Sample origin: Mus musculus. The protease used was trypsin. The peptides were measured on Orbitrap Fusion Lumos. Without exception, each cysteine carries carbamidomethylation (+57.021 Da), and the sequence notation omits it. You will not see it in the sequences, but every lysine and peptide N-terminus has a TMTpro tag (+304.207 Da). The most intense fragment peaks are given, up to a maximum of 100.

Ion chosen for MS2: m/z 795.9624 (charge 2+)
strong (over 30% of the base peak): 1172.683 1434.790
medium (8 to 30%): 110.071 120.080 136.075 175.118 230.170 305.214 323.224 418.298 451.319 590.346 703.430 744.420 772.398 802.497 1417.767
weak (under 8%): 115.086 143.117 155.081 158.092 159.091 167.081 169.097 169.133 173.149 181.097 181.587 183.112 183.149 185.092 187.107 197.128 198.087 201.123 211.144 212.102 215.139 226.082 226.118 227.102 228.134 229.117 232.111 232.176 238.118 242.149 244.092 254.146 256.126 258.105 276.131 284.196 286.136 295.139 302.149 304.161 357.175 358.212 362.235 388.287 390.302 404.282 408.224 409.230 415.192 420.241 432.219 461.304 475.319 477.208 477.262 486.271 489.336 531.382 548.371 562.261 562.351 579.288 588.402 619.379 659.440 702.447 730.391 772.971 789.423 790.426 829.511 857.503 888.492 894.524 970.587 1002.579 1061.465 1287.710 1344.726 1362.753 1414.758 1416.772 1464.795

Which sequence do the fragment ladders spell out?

The precursor appears at m/z 795.9624 with charge 2+; its neutral mass is 1589.910 Da.

y series, C-terminal residue first, counted from water plus a proton (19.018):
y1 175.118: +156.100 = R
y2 304.161: +129.043 = E
y3 432.219: +128.058 = Q
y4 579.288: +147.069 = F
y6 789.423: +210.135 = maybe L/I + P; order not shown
y7 888.492: +99.069 = V
Difference between MH+ and the last y ion: 702.43 = a gap, not read here

b ladder, starting at 1.007 for a proton, read from the N-terminus:
b1 420.241: +419.234 = D with the terminal +304.21
b2 477.262: +57.021 = G
b3 590.346: +113.084 = L/I
b4 703.430: +113.084 = L/I
b5 802.497: +99.067 = V

What the steps support is DGLLV[210.135 Da]FQER; they leave the rest open. L is written for L/I.

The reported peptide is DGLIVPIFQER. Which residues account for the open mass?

The gap of 210.135 is PI, calculated 210.137.
Total: 1589.910 Da calculated, 1589.910 Da from the precursor.

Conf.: very high, 99%
Ion assignments:
mz,ion
120.080,Imm-F
158.092,y1-NH3+
175.118,y1+
284.196,internal GLI
304.161,y2+
305.214,tag ion
358.212,internal PIF
415.192,y3-NH3+
420.241,b1+
432.219,y3+
477.262,b2+
486.271,internal PIFQ
562.261,y4-NH3+
562.351,a3+
579.288,y4+
590.346,b3+
703.430,b4+
772.398,y6-NH3+
789.423,y6+
802.497,b5+
888.492,y7+